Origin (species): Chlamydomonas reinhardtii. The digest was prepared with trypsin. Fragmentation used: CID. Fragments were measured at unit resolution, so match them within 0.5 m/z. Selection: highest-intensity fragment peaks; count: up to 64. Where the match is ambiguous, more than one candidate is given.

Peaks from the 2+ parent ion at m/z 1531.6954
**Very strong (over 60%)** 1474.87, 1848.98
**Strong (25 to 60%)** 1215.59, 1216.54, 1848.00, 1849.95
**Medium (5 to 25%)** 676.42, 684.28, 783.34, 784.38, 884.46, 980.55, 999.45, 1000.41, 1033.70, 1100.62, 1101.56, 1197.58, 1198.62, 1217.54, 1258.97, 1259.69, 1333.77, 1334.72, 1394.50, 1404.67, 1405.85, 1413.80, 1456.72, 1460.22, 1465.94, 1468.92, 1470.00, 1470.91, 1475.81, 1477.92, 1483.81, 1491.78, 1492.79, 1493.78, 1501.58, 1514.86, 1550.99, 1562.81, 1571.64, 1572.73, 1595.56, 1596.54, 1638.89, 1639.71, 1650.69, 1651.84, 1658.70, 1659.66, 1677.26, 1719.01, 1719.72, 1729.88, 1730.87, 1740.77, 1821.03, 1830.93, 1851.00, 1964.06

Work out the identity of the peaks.
676.42 is y6, 1033.70 is y9, 1333.77 is y12, 1404.67 is y13, 1491.78 is y14, 1562.81 is y15, 1848.00 is y18, 1258.97 is y24^2+, 684.28 is b6, 783.34 is b7, 884.46 is b8, 999.45 is b9, 1100.62 is b10, 1215.59 is b11, 1413.80 is b13, 1571.64 is b15, 1658.70 is b16, 1729.88 is b17, 1259.69 is y11-NH3, 1830.93 is y18-NH3, 1197.58 is b11-H2O, 784.38 is b7 13C, 1000.41 is b9 13C, 1101.56 is b10 13C, 1216.54 is b11 13C, 1334.72 is y12 13C, 1572.73 is b15 13C, 1659.66 is b16 13C, 1730.87 is b17 13C

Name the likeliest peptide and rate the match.
DGC(cam)TLHVTDTDPTSASAGGWLEDTSLVEK 99%

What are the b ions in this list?
b6, b7, b8, b9, b10, b11, b13, b15, b16 and b17.

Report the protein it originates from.
CAP-Gly domain-containing protein (CHLRE_15g636300v5, A0A2K3CWG9), residues 104 to 132.

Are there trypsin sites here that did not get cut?
None present.

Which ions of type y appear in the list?
y6, y9, y12, y13, y14, y15, y18 and y24.